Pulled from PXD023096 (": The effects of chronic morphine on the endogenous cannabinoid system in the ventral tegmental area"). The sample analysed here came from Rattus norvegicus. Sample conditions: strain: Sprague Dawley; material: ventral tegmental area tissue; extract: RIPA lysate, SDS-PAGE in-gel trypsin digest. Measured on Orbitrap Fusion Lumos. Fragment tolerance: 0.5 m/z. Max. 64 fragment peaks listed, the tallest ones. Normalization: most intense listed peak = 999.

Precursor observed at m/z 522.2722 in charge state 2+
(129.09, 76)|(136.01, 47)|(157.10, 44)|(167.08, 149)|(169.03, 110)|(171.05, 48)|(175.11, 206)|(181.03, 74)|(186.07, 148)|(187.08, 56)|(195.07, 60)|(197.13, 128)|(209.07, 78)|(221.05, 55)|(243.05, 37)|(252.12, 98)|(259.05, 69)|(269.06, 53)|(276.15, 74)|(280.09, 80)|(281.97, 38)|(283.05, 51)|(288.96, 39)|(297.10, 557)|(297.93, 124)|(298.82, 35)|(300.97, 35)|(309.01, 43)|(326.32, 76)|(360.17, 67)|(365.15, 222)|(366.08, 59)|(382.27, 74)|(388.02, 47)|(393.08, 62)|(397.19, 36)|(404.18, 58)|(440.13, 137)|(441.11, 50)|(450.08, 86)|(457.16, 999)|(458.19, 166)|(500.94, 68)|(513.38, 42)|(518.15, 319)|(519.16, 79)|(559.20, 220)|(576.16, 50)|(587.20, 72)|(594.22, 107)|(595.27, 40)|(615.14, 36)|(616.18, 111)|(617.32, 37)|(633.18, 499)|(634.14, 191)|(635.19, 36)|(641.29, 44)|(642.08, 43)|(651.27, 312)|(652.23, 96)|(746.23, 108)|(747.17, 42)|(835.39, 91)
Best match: (pyro)-QPALGHPGQR (99%)
PTMs: cyclisation to pyroglutamate on the N-terminus
Theoretical neutral mass: 1042.5308 Da
Cleavages seen: 7 of 9
Source protein: Tight junction protein ZO-1 (Tjp1, A0A0G2K2P5)
Taxon: Rattus norvegicus
Residues whose order the peaks leave open: Q1-P2, G8-Q9
Peaks accounted for: y(4) 457.16, y(6) 651.27, a(4) 365.15, a(6) 559.20, y(1) 175.11, y(4) iso1 458.19, y(4)-NH3 440.13, y(5) 594.22, a(3) 252.12, y(6) iso1 652.23, y(8) 835.39, b(5) 450.08, b(3) 280.09, b(2) 209.07, a(2) 181.03, b(6) 587.20, y(3) 360.17, b(4) 393.08, y(4)-NH3 iso1 441.11, y(1)-H2O 157.10, y(5) iso1 595.27